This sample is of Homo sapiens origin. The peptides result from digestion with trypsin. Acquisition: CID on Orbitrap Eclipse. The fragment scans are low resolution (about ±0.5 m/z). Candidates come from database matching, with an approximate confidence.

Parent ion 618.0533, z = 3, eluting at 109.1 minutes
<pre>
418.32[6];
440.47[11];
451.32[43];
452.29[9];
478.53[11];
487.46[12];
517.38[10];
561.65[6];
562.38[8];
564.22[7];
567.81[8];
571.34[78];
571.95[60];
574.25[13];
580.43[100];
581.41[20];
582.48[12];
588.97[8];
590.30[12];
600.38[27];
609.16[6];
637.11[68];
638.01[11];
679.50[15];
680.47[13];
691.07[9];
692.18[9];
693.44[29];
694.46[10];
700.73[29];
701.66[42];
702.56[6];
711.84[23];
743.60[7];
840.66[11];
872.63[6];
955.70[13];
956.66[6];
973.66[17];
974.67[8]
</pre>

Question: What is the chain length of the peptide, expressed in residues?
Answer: Peptide length = 10 residues.

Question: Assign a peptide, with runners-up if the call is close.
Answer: (tmtpro)-LLLDLTWLEK(tmtpro)
Posterior probability: 99%
Alternatives: none

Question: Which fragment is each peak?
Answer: {"b1": 418.32, "y4^2+": 440.47, "y1": 451.32, "y1 isotope": 452.29, "b6-H2O^2+": 478.53, "b6^2+": 487.46, "y2-H2O": 562.38, "b7-H2O^2+": 571.34, "y2 or b7^2+": 580.43, "b8^2+": 637.11, "y3": 693.44, "y3 isotope": 694.46, "b9^2+": 701.66, "b5": 872.63, "b6": 973.66, "b6 isotope": 974.67}